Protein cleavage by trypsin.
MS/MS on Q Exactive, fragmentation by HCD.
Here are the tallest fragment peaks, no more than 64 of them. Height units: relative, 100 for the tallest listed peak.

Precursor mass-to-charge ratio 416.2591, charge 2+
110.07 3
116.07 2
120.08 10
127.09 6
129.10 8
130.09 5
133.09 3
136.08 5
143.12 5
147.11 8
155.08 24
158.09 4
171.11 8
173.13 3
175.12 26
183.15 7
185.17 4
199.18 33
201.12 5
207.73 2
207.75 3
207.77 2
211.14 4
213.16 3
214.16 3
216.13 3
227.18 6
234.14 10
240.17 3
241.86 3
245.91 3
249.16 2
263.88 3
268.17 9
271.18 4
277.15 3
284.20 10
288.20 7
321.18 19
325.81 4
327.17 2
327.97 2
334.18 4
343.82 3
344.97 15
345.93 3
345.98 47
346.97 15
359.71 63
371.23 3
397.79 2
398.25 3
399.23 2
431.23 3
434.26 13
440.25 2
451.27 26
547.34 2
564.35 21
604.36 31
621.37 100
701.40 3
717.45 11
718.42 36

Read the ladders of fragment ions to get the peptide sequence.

The precursor m/z of 416.2591 at charge 2+ translates to a neutral mass of 830.504 Da.

Take water plus a proton (19.018) as the start and read the y series from the C-terminus:
y1 175.12: +156.10 = R
y2 288.20: +113.08 = L/I
y3 451.27: +163.07 = Y
y4 564.35: +113.08 = L/I
y5 621.37: +57.02 = G
y6 718.42: +97.05 = P
Whole peptide (MH+) minus the last y ion: 113.09 = L/I

b series read N-terminus first; origin at a proton (1.007):
b2 211.14: +210.13 = maybe L/I + P; order not shown
b3 268.17: +57.03 = G

The matching peptide is LPGIYLR; 830.501 Da is its calculated mass. Telling L from I takes more than these masses.

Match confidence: 98%
Fragment annotation: {"127.09": "PG-CO internal", "136.08": "immonium Y", "143.12": "GI-CO internal", "155.08": "PG internal", "158.09": "y1-NH3", "171.11": "GI internal", "175.12": "y1", "183.15": "a2", "211.14": "b2", "240.17": "a3", "249.16": "IY-CO internal", "268.17": "b3", "271.18": "y2-NH3", "277.15": "IY internal", "288.20": "y2", "334.18": "GIY internal", "359.71": "y6 2+", "431.23": "PGIY internal", "451.27": "y3", "564.35": "y4", "621.37": "y5", "701.40": "y6-NH3", "718.42": "y6"}